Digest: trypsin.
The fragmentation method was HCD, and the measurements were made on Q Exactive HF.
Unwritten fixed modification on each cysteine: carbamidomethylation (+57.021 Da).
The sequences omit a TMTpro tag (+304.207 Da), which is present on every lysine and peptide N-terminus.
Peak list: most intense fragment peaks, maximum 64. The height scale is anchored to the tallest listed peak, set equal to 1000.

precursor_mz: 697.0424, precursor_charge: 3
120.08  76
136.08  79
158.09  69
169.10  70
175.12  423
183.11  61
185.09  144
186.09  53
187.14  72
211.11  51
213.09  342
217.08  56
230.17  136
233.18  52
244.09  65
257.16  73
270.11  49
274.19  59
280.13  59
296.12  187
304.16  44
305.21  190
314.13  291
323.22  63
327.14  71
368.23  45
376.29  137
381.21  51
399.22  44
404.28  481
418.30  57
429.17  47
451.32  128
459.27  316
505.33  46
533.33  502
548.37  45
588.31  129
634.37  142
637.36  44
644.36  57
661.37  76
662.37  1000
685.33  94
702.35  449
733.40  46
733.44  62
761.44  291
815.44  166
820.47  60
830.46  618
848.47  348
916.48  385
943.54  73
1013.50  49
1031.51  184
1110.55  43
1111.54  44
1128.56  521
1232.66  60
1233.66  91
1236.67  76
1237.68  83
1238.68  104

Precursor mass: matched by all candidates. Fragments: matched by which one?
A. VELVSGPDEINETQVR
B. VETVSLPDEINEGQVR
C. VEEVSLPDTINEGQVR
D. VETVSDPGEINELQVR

C (VEEVSLPDTINEGQVR).

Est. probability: 99%
Labelled peaks:
* 662.37 = b(3)
* 830.46 = b(5)-H2O
* 1128.56 = y(10)
* 533.33 = b(2)
* 404.28 = b(1)
* 702.35 = y(6)
* 175.12 = y(1)
* 916.48 = y(8)
* 848.47 = b(5)
* 213.09 = internal-PD
* 459.27 = y(4)
* 761.44 = b(4)
* 314.13 = internal-PDT
* 305.21 = cleaved tag
* 296.12 = internal-PDT-H2O
* 1031.51 = y(9)
* 815.44 = y(7)
* 185.09 = internal-PD-CO
* 634.37 = a(3)
* 376.29 = a(1)
* 588.31 = y(5)
* 685.33 = y(6)-NH3
* 943.54 = b(6)-H2O
* 257.16 = y(2)-NH3
* 158.09 = y(1)-NH3
* 244.09 = internal-NE
* 733.44 = a(4)
* 820.47 = a(5)
* 274.19 = y(2)
* 644.36 = b(3)-H2O
* 217.08 = internal-DT
* 186.09 = internal-GQ
* 1013.50 = y(9)-H2O
* 429.17 = internal-NEGQ
* 505.33 = a(2)
* 1111.54 = y(10)-NH3
* 1110.55 = y(10)-H2O